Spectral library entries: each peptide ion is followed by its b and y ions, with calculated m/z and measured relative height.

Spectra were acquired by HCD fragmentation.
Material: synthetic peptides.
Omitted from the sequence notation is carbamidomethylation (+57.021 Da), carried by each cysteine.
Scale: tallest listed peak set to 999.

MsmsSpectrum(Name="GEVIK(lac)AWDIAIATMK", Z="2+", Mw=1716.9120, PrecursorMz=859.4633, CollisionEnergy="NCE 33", mass=np.array([147.1128, 187.0713, 278.1533, 286.1397, 379.2010, 399.2238, 450.2381, 563.3221, 599.3399, 634.3593, 660.3550, 670.3665, 747.4433, 862.4703, 1048.5496, 1119.5867, 1319.7028, 1432.7869]), h=np.array([366, 597, 130, 968, 189, 221, 547, 311, 92, 281, 117, 118, 201, 375, 728, 999, 514, 91]), ion=["y1", "b2", "y2", "b3", "y3", "b4", "y4", "y5", "b5", "y6", "y11^2+", "b12^2+", "y7", "y8", "y9", "y10", "y11", "y12"])

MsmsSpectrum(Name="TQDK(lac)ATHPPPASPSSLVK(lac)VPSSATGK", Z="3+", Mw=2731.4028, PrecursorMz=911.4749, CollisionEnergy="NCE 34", mass=np.array([147.1128, 204.1343, 230.1135, 305.1819, 376.2191, 463.2511, 550.2831, 647.3359, 746.4043, 854.4003, 946.5204, 1045.5887, 1216.5957, 1303.6277]), h=np.array([80, 80, 125, 86, 94, 58, 60, 999, 262, 138, 298, 176, 50, 112]), ion=["y1", "y2", "b2", "y3", "y4", "y5", "y6", "y7", "y8", "b7", "y9", "y10", "b11", "b12"])

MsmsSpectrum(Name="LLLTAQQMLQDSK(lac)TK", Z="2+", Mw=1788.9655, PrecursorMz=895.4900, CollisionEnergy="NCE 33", mass=np.array([147.1128, 227.1754, 248.1605, 340.2595, 441.3072, 448.2766, 512.3442, 535.3086, 650.3356, 725.8640, 778.3941, 891.4782, 1022.5187, 1150.5773, 1278.6359, 1349.6730, 1450.7206, 1563.8047]), h=np.array([126, 999, 196, 126, 130, 158, 74, 484, 431, 41, 354, 484, 593, 361, 293, 351, 322, 95]), ion=["y1", "b2", "y2", "b3", "b4", "y3", "b5", "y4", "y5", "y12^2+", "y6", "y7", "y8", "y9", "y10", "y11", "y12", "y13"])

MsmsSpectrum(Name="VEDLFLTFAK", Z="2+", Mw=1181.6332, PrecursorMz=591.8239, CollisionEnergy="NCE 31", mass=np.array([147.1128, 218.1499, 229.1183, 344.1452, 365.2183, 457.2293, 466.2660, 579.3501, 604.2977, 726.4185, 839.5026, 954.5295, 1083.5721]), h=np.array([246, 241, 881, 388, 236, 161, 485, 224, 28, 425, 195, 999, 289]), ion=["y1", "y2", "b2", "b3", "y3", "b4", "y4", "y5", "b5", "y6", "y7", "y8", "y9"])

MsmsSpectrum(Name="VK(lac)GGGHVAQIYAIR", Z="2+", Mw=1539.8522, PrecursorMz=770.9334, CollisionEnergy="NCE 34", mass=np.array([175.1190, 288.2030, 300.1918, 357.2133, 359.2401, 522.3035, 535.8089, 608.3151, 621.3411, 635.3875, 707.3835, 721.3992, 763.4461, 834.4832, 933.5516, 1019.5632, 1070.6106, 1127.6320, 1184.6534, 1241.6749]), h=np.array([706, 122, 172, 79, 98, 159, 139, 219, 195, 147, 279, 487, 188, 823, 408, 79, 207, 72, 176, 999]), ion=["y1", "y2", "b2", "b3", "y3", "y4", "y9^2+", "b6", "y12^2+", "y5", "b7", "y13^2+", "y6", "y7", "y8", "b10", "y9", "y10", "y11", "y12"])

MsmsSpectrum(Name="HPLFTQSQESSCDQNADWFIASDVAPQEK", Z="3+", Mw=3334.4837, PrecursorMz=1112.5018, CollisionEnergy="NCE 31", mass=np.array([147.1128, 235.1190, 404.2140, 406.2085, 495.2714, 501.2667, 534.7591, 572.3038, 596.3191, 671.3723, 724.3777, 786.3992, 811.4097, 873.4312, 915.8892, 939.4683, 944.4683, 973.4027, 1047.4653, 1057.5524, 1066.4424, 1068.5109, 1139.9766, 1196.5186, 1204.6208, 1370.5933, 1390.7002, 1505.7271, 1530.6750, 1576.7642, 1690.8071, 1830.7711, 1945.7981]), h=np.array([113, 187, 60, 13, 22, 999, 32, 422, 90, 164, 112, 39, 74, 195, 63, 131, 421, 18, 33, 226, 121, 38, 161, 96, 211, 13, 53, 167, 53, 39, 14, 37, 60]), ion=["y1", "b2", "y3", "b7^2+", "b4", "y4", "b9^2+", "y5", "b5", "y6", "b6", "y7", "b7", "y8", "b16^2+", "b8", "y9", "b17^2+", "y18^2+", "y10", "b18^2+", "b9", "b19^2+", "b20^2+", "y11", "y24^2+", "y12", "y13", "b27^2+", "y14", "y15", "b16", "b17"])

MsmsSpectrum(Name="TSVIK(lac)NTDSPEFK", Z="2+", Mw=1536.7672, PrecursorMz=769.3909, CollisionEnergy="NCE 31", mass=np.array([147.1128, 189.0870, 288.1554, 294.1812, 401.2395, 423.2238, 520.2766, 558.2826, 569.2748, 601.3555, 607.3086, 625.8168, 675.3510, 722.3356, 823.3832, 931.4731, 937.4261, 1018.5051, 1137.5422, 1250.6263, 1349.6947, 1436.7268]), h=np.array([999, 297, 778, 342, 211, 100, 629, 96, 672, 63, 421, 306, 150, 290, 624, 97, 865, 120, 982, 484, 100, 24]), ion=["y1", "b2", "b3", "y2", "b4", "y3", "y4", "b10^2+", "y9^2+", "b5", "y5", "y10^2+", "y11^2+", "y6", "y7", "b8", "y8", "b9", "y9", "y10", "y11", "y12"])